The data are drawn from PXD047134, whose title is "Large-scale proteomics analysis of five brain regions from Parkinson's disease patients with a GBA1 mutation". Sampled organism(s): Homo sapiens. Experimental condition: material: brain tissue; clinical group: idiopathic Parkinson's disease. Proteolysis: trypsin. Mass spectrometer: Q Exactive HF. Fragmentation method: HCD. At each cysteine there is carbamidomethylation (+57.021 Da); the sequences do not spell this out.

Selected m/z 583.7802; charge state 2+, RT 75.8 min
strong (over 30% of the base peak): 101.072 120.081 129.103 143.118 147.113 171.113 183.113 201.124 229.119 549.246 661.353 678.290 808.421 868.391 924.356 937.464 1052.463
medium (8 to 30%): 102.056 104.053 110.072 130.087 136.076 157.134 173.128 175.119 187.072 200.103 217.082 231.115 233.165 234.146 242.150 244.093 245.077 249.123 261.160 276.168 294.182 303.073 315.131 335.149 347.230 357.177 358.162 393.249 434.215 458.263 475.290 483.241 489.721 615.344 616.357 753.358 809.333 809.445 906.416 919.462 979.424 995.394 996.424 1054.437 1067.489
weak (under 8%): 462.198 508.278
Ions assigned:
101.07	imm Q
104.05	imm M
120.08	imm F
129.10	y1-18
130.09	y1-17
143.12	a2
147.11	y1
171.11	b2
294.18	y2
315.13	int(AQD)
393.25	y3
489.72	y8-18^2
508.28	y4
753.36	y6
868.39	y7
979.42	y8-17
1067.49	y9
Matches: {"VAQDNMDVFK": "99%"}
PTMs: none
Chemical formula: C50H79N13O17S
Calculated monoisotopic mass: 1165.5438 Da
Share of listed intensity explained: 28%
Bond coverage: 8 of 9
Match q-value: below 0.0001
Protein: Catenin alpha-2 (CTNNA2, P26232)
Looks chimeric with: LDEFGEQLSK/2 at m/z 583.29, with b2 229.12, y2 234.15, y3 347.23, b3 358.16, y4 475.29, y6 661.35, y7 808.42, y8 937.46